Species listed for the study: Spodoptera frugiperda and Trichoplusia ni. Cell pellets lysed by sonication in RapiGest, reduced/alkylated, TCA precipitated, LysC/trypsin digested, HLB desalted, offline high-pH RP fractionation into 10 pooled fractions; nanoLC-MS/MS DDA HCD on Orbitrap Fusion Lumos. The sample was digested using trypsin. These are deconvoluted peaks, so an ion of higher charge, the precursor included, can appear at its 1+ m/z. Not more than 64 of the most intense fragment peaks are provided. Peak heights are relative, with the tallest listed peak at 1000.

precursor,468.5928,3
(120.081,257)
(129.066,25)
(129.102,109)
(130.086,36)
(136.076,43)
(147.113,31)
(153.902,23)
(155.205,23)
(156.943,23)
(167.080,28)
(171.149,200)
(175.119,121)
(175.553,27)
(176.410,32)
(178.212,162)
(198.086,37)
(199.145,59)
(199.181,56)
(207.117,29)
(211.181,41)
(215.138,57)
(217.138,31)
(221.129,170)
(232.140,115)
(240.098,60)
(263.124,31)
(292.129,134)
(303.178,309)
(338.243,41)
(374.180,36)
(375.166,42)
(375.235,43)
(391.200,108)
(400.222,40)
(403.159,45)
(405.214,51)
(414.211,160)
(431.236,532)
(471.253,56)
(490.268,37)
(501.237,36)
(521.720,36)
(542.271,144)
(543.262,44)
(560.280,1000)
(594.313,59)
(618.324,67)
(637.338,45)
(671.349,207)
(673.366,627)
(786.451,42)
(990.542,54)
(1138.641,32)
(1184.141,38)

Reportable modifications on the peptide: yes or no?
No modification to report.

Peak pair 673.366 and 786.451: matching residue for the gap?
The residue matching the gap of 113.085 is leucine or isoleucine (L/I), residue mass 113.084.

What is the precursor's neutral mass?
1402.757 Da, calculated as (m/z − 1.00728) × 3.

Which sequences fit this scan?
VVQSGFLLEQAGR
Estimated confidence: 99%
Also possible: none in contention

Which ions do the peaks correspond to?
F immonium = 120.081, internal AG = 129.066, a2 = 171.149, y1 = 175.119, b2 = 199.145, y2 = 232.140, internal SGF = 292.129, y3 = 303.178, internal SGFL = 405.214, y4-NH3 = 414.211, y4 = 431.236, b5 = 471.253, y5-H2O = 542.271, y5 = 560.280, y11-H2O++ = 594.313, b6 = 618.324, y6 = 673.366, y7 = 786.451, y9 = 990.542

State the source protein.
Programmed cell death 6-interacting protein (LOC113493341, A0A7E5VFQ6, Trichoplusia ni), residues 305 to 317.